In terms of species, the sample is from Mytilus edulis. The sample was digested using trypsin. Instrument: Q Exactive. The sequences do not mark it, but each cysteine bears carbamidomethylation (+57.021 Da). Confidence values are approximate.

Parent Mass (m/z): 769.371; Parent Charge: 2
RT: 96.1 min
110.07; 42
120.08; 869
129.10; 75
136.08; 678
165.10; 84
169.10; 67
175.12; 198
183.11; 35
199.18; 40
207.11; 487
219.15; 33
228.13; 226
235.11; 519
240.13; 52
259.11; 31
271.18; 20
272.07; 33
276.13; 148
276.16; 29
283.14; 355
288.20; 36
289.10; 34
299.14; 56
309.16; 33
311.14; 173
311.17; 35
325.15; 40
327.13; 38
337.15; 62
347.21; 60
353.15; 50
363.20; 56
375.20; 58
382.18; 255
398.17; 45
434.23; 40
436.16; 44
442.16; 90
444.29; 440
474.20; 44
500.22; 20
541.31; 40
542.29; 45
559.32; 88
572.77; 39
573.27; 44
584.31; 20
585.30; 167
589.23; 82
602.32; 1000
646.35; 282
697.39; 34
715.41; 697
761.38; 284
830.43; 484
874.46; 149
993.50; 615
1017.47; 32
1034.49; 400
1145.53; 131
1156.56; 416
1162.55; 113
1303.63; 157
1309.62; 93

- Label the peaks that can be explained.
  175.12	y1 +R
276.16	y2 +T
363.20	y3 +S
434.23	y4 +A
602.32	y6 +PA
715.41	y7 +I
830.43	y8 +D
993.50	y9 +Y
1156.56	y10 +Y
1303.63	y11 +F
235.11	b2 +AY
382.18	b3 +F
584.31	y6-H2O
585.30	y6-NH3
697.39	y7-H2O
207.11	a2
169.10	int(PA)
240.13	int(PAA)
283.14	int(YF-CO)
299.14	int(YY-CO)
311.14	int(YF)
327.13	int(YY)
442.16	int(YYD)
589.23	int(FYYD)
120.08	immonium F
136.08	immonium Y

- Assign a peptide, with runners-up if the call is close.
  AYFYYDIPAASTR, confident

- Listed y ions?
  y1, y2, y3, y4, y6, y7, y8, y9, y10 and y11.